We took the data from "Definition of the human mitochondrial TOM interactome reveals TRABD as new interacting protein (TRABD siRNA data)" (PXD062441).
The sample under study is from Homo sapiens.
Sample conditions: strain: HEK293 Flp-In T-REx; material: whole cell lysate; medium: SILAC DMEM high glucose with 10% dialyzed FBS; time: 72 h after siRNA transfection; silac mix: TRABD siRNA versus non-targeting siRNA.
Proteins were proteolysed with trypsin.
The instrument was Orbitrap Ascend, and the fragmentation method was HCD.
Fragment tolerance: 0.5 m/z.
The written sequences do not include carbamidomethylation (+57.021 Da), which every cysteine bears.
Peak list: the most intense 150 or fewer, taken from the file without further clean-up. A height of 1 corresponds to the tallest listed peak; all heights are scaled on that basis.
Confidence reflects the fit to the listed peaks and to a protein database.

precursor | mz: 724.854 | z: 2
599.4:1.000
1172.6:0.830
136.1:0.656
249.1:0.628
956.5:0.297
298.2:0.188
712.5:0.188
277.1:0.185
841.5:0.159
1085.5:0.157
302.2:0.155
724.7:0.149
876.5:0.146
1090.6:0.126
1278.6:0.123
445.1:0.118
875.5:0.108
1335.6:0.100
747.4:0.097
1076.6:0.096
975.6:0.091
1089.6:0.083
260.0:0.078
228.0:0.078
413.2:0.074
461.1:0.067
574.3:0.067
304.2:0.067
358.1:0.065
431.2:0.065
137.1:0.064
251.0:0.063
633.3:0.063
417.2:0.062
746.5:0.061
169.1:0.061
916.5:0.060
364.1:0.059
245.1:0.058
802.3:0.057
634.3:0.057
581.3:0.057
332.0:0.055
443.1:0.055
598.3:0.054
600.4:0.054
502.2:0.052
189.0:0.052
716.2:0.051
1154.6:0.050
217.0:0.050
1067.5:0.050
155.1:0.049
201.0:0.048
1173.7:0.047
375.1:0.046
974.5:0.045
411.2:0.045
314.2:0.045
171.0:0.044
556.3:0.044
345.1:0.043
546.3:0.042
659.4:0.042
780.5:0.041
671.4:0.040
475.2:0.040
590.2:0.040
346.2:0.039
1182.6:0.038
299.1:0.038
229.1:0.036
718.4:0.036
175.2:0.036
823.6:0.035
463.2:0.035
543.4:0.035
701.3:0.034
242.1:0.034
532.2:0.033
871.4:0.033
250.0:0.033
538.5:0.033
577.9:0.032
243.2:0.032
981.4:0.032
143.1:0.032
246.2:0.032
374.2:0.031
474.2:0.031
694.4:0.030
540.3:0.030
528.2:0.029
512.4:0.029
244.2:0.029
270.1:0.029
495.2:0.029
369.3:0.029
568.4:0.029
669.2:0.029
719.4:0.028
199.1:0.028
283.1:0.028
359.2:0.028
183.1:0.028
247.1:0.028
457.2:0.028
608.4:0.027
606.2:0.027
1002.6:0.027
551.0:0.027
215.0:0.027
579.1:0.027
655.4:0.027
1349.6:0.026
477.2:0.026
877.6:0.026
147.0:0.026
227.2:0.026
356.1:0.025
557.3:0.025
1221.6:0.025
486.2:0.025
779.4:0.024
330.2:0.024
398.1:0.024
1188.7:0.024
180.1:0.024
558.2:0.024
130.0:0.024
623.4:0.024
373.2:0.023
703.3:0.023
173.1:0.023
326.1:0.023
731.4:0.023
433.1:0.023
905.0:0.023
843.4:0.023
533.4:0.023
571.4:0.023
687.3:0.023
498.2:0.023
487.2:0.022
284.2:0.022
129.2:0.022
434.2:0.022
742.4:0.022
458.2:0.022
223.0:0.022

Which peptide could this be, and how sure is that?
{"LYSEDELPAEFK(+8.01)": 0.99}

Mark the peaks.
136.1 = imm(Y), 155.1 = y1, 249.1 = a2, 277.1 = b2, 302.2 = y2, 364.1 = b3, 413.2 = y3-18, 475.2 = b4-18, 581.3 = y5-18, 590.2 = b5-18, 599.4 = y5, 600.4 = y5 iso1, 694.4 = y6-18, 712.5 = y6, 841.5 = y7, 956.5 = y8, 1085.5 = y9, 1154.6 = y10-18, 1172.6 = y10, 1173.7 = y10 iso1, 1335.6 = y11

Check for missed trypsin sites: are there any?
No.